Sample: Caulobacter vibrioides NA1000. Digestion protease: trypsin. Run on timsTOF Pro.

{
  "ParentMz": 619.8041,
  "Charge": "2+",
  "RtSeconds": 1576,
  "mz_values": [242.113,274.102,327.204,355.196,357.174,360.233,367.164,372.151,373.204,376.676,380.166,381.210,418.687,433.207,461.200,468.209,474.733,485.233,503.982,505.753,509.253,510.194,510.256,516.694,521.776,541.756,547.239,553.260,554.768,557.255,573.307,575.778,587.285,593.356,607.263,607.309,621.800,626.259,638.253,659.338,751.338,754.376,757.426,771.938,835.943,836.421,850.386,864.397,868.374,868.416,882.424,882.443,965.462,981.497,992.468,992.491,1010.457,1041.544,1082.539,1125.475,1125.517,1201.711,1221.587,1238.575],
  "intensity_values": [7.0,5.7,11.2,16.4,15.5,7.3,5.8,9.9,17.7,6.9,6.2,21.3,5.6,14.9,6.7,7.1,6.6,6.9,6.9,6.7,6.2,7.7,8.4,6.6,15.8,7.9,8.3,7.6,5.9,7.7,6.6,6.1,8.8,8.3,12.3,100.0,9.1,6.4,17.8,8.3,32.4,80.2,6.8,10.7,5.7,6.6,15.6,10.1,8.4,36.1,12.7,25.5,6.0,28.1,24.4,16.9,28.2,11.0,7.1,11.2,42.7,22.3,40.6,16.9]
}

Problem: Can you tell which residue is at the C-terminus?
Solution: That is lysine (K).

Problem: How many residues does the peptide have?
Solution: Length: 10 residues.

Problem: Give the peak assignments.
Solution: y(3) +AYK 381.210, y(4) +E 510.256, y(5) +P 607.309, y(6) +F 754.376, y(7) +Q 882.443, y(8)^2 +Q 505.753, y(9) +D 1125.517, b(3) +LDQ 357.174, b(4) +Q 485.233, y(7)-17^2 433.207, y(8)-18 992.491, b(4)-17 468.209, int. DQQ 372.151, int. PEAY 461.200

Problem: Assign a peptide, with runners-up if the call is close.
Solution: LDQQFPEAYK
Match confidence: secure
Not ruled out: none close

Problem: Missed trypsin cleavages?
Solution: No.